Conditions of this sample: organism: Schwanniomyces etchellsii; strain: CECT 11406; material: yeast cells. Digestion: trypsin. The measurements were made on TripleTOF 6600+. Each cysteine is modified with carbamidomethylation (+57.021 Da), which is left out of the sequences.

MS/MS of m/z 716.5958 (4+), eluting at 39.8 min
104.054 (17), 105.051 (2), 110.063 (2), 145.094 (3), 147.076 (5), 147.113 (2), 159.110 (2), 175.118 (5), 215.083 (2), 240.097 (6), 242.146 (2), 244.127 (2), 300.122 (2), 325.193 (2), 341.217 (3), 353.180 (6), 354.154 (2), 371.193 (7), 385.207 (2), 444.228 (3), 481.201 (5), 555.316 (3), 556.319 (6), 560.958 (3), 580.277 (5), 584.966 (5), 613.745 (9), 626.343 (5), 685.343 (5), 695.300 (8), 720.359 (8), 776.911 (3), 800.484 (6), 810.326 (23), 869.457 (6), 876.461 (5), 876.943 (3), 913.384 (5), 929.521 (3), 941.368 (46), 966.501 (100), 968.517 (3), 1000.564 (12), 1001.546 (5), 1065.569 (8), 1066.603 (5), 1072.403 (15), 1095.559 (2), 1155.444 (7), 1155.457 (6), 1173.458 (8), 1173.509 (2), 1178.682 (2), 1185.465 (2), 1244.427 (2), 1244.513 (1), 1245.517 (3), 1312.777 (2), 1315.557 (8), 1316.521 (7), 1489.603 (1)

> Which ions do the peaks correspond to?
104.054 [immonium M] | 175.118 [y1] | 244.127 [int. TAA] | 300.122 [int. PSD] | 325.193 [y5-H2O(2+)] | 341.217 [int. QLV] | 353.180 [int. LEQ-H2O] | 371.193 [int. LEQ] | 385.207 [int. AALE] | 481.201 [b4] | 580.277 [b5] | 613.745 [b11-H2O(2+)] | 685.343 [y18(3+)] | 695.300 [b6] | 810.326 [b7] | 869.457 [y7] | 941.368 [b8] | 966.501 [y8] | 1065.569 [y9] | 1072.403 [b9] | 1155.444 [b10-H2O] | 1173.458 [b10] | 1244.513 [b11]

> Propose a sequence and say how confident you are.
{"HLDDVDDMMTAALEQLVPSDEIHLR": "99%"}

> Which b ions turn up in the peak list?
b4, b5, b6, b7, b8, b9, b10 and b11.